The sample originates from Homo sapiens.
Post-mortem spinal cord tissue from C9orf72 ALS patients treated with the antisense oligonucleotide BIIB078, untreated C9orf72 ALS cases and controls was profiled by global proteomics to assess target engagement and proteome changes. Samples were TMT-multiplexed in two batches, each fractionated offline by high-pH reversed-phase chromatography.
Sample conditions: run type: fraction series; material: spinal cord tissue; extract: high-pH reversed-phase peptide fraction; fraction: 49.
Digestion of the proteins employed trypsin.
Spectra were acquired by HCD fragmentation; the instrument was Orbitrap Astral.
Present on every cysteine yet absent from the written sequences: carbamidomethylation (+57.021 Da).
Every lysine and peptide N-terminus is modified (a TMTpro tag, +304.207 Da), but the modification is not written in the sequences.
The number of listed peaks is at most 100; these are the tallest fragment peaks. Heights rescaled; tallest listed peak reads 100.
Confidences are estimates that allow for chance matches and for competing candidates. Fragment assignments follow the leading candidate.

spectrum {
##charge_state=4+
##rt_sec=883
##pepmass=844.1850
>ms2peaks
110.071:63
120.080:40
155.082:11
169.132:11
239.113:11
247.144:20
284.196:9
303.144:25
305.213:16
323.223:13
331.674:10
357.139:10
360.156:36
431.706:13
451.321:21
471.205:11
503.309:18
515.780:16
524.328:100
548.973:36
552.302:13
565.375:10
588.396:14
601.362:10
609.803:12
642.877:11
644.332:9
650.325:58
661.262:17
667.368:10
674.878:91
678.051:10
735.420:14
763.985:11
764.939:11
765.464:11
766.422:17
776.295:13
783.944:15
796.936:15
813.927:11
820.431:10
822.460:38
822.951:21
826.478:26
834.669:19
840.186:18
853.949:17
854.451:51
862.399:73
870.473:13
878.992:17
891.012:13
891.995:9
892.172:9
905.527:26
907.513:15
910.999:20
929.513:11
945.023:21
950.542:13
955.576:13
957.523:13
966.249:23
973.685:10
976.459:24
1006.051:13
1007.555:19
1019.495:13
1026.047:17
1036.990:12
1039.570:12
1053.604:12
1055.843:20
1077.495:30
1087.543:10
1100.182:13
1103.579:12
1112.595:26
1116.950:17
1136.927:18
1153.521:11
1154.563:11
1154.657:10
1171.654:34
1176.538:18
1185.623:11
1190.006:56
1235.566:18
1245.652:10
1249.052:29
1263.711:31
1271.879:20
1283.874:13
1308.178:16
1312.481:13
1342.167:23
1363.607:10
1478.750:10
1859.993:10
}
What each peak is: 650.325: y6 | 862.399: y8 | 431.706: y8^2 | 976.459: y9 | 1077.495: y10 | 524.328: b3^2 | 601.362: b5^2 | 674.878: b6^2 | 796.936: b8^2 | 854.451: b9^2 | 910.999: b10^2 | 1026.047: b12^2 | 357.139: internal-PDGS | 360.156: internal-PFD | 661.262: internal-PGM[+15.9949]PFD | 120.080: F immonium | 305.213: cleaved tag
Possible sequences:
1) YFKPGM[+15.9949]PFDLMVFVTNPDGSPAYR: fairly confident, 90%
Monoisotopic mass: 3372.7172 Da
Error: -1.9 ppm
Explained intensity: 31%
Cleavages seen: 11 of 23
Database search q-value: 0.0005
Precursor neutral mass: 3372.711 Da
Residues whose order the peaks leave open: Y1-K3, P4-G5, P7-F8, M11-V12, F13-V14, P17-D18, G19-R24